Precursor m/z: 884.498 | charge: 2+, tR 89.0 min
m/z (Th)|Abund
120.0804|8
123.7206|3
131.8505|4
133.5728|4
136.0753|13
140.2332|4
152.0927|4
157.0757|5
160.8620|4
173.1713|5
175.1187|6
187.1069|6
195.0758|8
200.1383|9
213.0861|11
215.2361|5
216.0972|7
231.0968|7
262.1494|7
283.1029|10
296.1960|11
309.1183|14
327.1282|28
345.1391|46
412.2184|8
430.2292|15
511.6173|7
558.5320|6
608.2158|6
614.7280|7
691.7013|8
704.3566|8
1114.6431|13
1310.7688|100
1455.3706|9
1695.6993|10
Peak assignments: y2-NH3+ at 187.1069, b2-H2O+ at 213.0861, TN internal at 216.0972, b2+ at 231.0968, PVV internal at 296.1960, b3-H2O+ at 327.1282, b3+ at 345.1391, y8+ at 704.3566, y12+ at 1114.6431, y14+ at 1310.7688
Plausible peptides: {"ETNIPVVVLVSGVEGAGK": "strong, 90%"}
Mods: none
Elemental formula: C78H134N20O26
Intensity explained: 55%
Bonds covered: 5 of 17
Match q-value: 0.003
Organism: Candidatus Thiodictyon
Precursor neutral mass: 1766.981 Da

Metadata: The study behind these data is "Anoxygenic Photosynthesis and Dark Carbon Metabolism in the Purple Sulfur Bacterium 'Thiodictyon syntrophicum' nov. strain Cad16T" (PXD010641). Source organism: Candidatus Thiodictyon syntrophicum str. Cad16. Experimental condition: strain: Cad16T; genome: GCA_002813775.1; material: cells from in situ dialysis bag culture; medium: autotrophic Pfennig's medium II; setting: Lake Cadagno chemocline, in situ. Digested with trypsin. Run on Q Exactive, fragmented with HCD.